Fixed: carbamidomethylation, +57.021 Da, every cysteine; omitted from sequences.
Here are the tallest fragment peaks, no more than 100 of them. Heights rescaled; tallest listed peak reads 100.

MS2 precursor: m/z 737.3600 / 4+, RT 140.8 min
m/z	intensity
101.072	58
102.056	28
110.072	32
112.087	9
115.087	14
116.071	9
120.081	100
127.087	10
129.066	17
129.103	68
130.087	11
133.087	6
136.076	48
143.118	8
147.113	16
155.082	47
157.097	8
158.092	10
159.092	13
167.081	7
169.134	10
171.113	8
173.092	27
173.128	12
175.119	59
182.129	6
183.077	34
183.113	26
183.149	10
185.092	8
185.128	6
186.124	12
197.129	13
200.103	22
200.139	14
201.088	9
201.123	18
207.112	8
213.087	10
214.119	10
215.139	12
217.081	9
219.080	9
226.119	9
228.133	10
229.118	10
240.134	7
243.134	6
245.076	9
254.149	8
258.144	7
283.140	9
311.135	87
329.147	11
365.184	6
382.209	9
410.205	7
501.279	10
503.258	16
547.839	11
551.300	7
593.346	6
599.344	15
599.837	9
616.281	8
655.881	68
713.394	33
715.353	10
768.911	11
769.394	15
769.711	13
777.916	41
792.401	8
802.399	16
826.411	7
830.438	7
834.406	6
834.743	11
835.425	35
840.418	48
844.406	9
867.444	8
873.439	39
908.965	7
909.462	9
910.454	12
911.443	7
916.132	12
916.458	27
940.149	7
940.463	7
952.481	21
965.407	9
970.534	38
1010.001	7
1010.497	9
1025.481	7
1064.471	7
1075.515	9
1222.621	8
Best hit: EAQVNVRMDSFDEDLARPSGLLAQER, 0.90
Precursor error: -6.5 ppm | Protein match: Thyroid hormone receptor-associated protein 3 (THRAP3, Q9Y2W1) | Organism: Homo sapiens | Order taken from the database: E1-A2, V6-R7, A16-R17, P18-L22, A23-E25
Peak identities: 175.12 is y1; 503.26 is y4; 970.53 is y9; 599.34 is y11(2+); 655.88 is y12(2+); 713.39 is y13(2+); 777.92 is y14(2+); 835.43 is y15(2+); 908.97 is y16(2+); 952.48 is y17(2+); 1010.00 is y18(2+); 1075.52 is y19(2+); 802.40 is y21(3+); 840.42 is y22(3+); 873.44 is y23(3+); 916.13 is y24(3+); 201.09 is b2; 329.15 is b3; 158.09 is y1-NH3; 768.91 is y14-H2O(2+); 183.08 is b2-H2O; 311.14 is b3-H2O; 410.21 is b4-H2O; 910.45 is b8-H2O; 911.44 is b8-NH3; 1025.48 is b9-H2O; 102.06 is a1; 173.09 is a2; 143.12 is internal GL-CO; 157.10 is internal PS-CO; 167.08 is internal PS-H2O; 171.11 is internal GL; 185.09 is internal PS; 185.13 is internal LA; 186.12 is internal VN-CO; 200.10 is internal AQ; 200.14 is internal QV-CO; 201.12 is internal DL-CO; 214.12 is internal VN; 217.08 is internal DE-CO; 228.13 is internal QV; 229.12 is internal DL; 240.13 is internal SGL-H2O; 245.08 is internal DE; 258.14 is internal SGL; 101.07 is imm Q; 112.09 is imm R-NH3; 120.08 is imm F; 909.46 is y16(2+) M+1; 916.46 is y24(3+) M+1; 1010.50 is y18(2+) M+1

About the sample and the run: Source organism: Homo sapiens. Sample details: material: peripheral blood mononuclear cells; treatment: untreated control; extract: nuclear proteins; method: Q Exactive LC-MS/MS. Digest: trypsin. Precursor fragmentation: HCD.